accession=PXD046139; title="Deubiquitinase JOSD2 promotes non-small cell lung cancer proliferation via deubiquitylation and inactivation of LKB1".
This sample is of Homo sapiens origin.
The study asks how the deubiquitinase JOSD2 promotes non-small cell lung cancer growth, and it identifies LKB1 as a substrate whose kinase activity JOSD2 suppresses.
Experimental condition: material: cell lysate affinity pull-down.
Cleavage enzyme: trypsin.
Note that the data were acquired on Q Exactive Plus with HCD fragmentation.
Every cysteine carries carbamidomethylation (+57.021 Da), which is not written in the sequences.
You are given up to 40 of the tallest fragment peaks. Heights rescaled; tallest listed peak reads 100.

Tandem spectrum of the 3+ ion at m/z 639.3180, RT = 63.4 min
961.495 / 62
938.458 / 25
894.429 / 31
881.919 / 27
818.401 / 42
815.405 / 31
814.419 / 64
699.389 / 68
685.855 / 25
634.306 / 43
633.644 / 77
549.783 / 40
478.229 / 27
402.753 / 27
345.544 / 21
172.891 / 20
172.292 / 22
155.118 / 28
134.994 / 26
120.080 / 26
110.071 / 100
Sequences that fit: none found
Precursor neutral mass: 1914.932 Da